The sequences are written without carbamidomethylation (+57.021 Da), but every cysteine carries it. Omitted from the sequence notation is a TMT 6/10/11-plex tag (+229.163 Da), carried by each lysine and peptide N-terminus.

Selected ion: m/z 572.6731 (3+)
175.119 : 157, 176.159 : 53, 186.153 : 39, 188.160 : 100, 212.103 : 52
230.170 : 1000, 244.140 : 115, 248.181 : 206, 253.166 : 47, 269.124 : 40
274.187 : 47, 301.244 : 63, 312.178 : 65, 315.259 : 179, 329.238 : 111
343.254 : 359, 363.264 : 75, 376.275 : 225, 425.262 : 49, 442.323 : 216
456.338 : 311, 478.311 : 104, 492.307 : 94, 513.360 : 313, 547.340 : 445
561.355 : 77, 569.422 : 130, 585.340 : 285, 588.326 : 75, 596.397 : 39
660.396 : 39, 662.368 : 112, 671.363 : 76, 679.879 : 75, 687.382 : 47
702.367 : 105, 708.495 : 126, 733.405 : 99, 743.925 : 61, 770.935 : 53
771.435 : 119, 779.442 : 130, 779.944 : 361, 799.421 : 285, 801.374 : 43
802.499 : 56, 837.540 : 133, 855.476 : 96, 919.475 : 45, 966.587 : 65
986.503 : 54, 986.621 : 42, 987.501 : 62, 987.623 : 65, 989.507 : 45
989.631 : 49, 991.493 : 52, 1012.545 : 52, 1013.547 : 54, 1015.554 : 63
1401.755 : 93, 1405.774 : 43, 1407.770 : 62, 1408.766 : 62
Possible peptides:
1. LIIREEADGNK 99%
Formula: C69[13C]8H132N18[15N]2O23
Precursor error: -0.5 ppm
Bonds covered: 8 of 10
Protein: RRP12-like protein (RRP12, Q5JTH9)
Location: 1154-1164
Organism: Homo sapiens
Neutral mass: 1714.997 Da
Order not fixed by the main ion series: G9-N10
Ion assignments: {"y1": 376.275, "y3": 547.340, "y4": 662.368, "y5": 733.405, "y7": 991.493, "y10^2": 687.382, "b1": 343.254, "b2": 456.338, "b3": 569.422, "b4^2": 363.264, "b6^2": 492.307, "b8^2": 585.340, "b4-NH3": 708.495, "b5-NH3": 837.540, "b6-NH3": 966.587, "a1": 315.259, "tag ion": 230.170}

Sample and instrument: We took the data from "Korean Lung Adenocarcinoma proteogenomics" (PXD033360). This one is from Homo sapiens. Conditions of this sample: material: lung tissue; clinical group: never-smoker lung adenocarcinoma without EGFR or ALK alteration; extract: tryptic peptides, high-pH reversed-phase fraction, global proteome; fraction: 22. The peptides come from proteins digested with trypsin. Instrument and fragmentation method: Q Exactive, HCD.